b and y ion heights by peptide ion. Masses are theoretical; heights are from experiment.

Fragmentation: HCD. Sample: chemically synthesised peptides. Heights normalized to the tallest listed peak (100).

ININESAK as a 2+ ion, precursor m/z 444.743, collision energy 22
147.113	3	y1
218.150	2	y2
228.134	61	b2
305.182	6	y3
331.179	2	y6^2
341.218	6	b3
388.201	4	y7^2
434.225	9	y4
548.267	40	y5
661.352	100	y6
671.336	3	b6
775.394	82	y7

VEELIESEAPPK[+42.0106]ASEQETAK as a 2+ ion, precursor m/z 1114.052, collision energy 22
319.198	2	y3
358.161	1	b3
448.240	1	y4
471.245	4	b4
576.299	1	y5
584.329	7	b5
614.314	3	y11^2
705.341	1	y6
713.372	7	b6
792.373	6	y7
800.404	3	b7
863.411	4	y8
878.934	2	y16^2
929.446	7	b8
935.476	1	y17^2
999.997	2	y18^2
1000.483	44	b9
1097.536	2	b10
1130.569	4	y10
1227.622	100	y11
1298.659	17	y12
1364.694	2	b12
1427.701	4	y13
1435.731	3	b13
1514.733	8	y14
1643.776	7	y15

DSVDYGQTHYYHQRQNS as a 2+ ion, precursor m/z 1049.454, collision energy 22
417.162	2	b4
504.252	8	y4
632.311	10	y5
667.305	2	y10^2
731.335	2	y11^2
759.845	11	y12^2
765.305	2	b7
769.370	16	y6
841.377	100	y13^2
866.353	3	b8
875.882	8	b14^2
898.890	15	y14^2
932.433	17	y7
939.911	12	b15^2
948.425	8	y15^2
991.941	57	y16^2
996.933	22	b16^2
1003.412	8	b9
1095.497	10	y8
1166.475	10	b10
1232.556	5	y9
1329.538	7	b11
1333.603	4	y10

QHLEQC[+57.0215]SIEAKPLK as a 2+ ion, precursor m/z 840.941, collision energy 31
147.113	19	y1
260.197	6	y2
266.125	32	b2
357.250	100	y3
379.209	20	b3
485.345	16	y4
508.251	10	b4
556.382	14	y5
636.310	6	b5
685.424	10	y6
708.382	9	y12^2
776.911	21	y13^2
885.540	12	y8
1045.571	21	y9
1173.630	22	y10
1302.672	32	y11
1415.756	34	y12